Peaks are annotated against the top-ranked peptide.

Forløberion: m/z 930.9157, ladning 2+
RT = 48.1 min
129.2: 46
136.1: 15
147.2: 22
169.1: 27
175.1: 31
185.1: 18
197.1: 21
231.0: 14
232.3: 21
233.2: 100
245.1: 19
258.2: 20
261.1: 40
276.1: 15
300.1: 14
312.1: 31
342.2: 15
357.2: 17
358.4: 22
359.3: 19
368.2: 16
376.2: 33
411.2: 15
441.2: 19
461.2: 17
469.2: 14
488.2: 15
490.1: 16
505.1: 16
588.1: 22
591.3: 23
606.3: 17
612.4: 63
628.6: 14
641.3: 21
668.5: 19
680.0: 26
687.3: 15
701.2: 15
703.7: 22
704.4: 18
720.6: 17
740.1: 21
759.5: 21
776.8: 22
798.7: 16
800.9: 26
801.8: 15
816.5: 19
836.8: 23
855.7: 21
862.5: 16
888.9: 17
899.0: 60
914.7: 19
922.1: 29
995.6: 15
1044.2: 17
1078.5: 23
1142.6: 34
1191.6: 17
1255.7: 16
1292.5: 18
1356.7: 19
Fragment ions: [(147.2, "y1"), (276.1, "y2"), (995.6, "y8"), (1142.6, "y9"), (1255.7, "y10"), (1356.7, "y11"), (800.9, "y13++"), (261.1, "b2"), (376.2, "b3"), (505.1, "b4"), (606.3, "b5"), (129.2, "y1-H2O"), (258.2, "y2-H2O"), (1292.5, "b11-H2O"), (233.2, "a2"), (922.1, "p-H2O++")]
First choice: M(ox)IDETLFDAEEKM(ox)EK (firm, 99%)
Molecular formula: C78H125N17O31S2
Theoretical neutral mass: 1859.8169 Da
Explained intensity: 32%
Backbone bonds with an ion: 8 of 14
Protein: Ribosome-recycling factor (frr, A0QVE0)
Organism: Mycolicibacterium smegmatis
Observed mass: 1859.817 Da

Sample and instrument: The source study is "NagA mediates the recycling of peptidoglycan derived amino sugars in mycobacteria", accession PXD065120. The sample was sourced from Mycolicibacterium smegmatis. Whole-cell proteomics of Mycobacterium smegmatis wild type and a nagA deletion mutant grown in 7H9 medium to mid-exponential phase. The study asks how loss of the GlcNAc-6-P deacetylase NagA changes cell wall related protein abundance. Proteins were digested with trypsin. MS/MS acquired on Orbitrap Fusion. Low-resolution MS/MS; allow 0.5 m/z on fragment masses.